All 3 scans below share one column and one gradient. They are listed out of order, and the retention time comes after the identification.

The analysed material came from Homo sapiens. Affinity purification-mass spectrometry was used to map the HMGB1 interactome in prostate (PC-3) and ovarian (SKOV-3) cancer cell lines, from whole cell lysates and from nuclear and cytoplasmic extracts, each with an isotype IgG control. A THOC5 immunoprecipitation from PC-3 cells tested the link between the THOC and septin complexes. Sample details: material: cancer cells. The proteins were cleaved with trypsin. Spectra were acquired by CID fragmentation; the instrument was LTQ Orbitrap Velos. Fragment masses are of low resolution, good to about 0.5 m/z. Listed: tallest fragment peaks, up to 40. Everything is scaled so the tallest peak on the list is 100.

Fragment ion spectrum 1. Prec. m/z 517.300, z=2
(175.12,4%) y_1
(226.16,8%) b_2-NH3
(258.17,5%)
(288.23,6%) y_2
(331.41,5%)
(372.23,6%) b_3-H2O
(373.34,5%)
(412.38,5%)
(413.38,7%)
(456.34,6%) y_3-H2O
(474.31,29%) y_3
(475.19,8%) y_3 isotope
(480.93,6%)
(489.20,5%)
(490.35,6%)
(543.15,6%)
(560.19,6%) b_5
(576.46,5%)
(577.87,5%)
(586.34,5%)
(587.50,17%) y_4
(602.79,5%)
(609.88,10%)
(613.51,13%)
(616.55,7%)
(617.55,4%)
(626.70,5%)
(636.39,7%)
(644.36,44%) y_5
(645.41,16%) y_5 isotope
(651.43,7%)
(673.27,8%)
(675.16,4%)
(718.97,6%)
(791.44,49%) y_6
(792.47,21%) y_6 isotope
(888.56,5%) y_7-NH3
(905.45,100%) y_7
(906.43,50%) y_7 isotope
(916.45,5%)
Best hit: KNFGIWLR [99%]
Elution time: 37.2 minutes

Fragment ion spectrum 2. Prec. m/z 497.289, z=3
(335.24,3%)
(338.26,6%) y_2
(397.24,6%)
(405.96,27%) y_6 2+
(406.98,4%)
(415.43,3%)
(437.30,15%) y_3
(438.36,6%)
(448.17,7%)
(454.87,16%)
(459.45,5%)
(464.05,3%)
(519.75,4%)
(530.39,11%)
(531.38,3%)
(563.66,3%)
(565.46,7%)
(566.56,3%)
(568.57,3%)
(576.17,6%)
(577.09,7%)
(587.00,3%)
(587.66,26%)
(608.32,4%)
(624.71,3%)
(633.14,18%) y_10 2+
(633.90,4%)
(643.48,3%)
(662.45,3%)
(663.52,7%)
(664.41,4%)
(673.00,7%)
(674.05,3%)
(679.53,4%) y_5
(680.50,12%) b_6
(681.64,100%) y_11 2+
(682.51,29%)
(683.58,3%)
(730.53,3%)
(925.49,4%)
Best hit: KPLLIDMNKVYR [99%]
Elution time: 32.1 minutes

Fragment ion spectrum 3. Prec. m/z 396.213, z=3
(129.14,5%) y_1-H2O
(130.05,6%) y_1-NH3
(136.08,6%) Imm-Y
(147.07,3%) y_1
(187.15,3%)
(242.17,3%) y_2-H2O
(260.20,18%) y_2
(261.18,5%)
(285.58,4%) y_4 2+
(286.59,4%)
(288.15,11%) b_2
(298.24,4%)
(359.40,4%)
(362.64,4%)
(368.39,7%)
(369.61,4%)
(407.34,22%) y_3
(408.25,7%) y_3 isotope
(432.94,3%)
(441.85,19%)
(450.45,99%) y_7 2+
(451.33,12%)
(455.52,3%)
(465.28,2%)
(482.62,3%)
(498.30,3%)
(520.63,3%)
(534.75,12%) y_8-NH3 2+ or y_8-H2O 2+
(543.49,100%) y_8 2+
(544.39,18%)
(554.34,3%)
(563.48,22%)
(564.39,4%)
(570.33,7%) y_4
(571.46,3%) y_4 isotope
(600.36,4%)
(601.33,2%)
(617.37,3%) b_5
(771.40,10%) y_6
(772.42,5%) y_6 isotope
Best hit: TWKSNYFLK [99%]
Elution time: 31.9 minutes